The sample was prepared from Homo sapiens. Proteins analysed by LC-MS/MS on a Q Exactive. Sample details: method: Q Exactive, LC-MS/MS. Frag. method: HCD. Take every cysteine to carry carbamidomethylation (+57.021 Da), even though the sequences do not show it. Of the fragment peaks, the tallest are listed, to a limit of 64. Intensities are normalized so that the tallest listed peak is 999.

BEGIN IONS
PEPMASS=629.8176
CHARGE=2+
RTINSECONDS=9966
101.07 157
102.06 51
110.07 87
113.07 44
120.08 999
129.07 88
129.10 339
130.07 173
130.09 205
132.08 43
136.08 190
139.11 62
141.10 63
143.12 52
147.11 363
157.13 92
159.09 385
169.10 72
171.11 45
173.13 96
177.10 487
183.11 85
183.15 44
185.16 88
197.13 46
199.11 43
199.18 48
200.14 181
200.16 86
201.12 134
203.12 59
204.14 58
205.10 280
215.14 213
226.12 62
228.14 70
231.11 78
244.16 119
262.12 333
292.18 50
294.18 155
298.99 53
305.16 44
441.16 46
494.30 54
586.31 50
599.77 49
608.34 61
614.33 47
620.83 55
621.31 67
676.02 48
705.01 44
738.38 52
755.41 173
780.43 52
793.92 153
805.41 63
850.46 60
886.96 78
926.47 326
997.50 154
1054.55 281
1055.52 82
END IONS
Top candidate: GFGAGNFNSLFK
Certainty: 99%
PTMs: none
Mass error: +5.1 ppm
Bonds covered: 8 of 11
Source protein: 4-hydroxyphenylpyruvate dioxygenase (HPD, P32754)
Protein positions: 358-369
Organism: Homo sapiens
Neutral mass: 1257.621 Da
Marked peaks: 101.07 internal-GA-CO, 120.08 immonium F, 129.07 internal-GA, 129.10 y1-H2O+, 130.09 y1-NH3+, 147.11 y1+, 173.13 internal-SL-CO, 177.10 a2+, 183.11 internal-SL-H2O, 201.12 internal-SL, 205.10 b2+, 262.12 b3+, 294.18 y2+, 494.30 y4+, 608.34 y5+, 738.38 y6-NH3+, 755.41 y6+, 926.47 y8+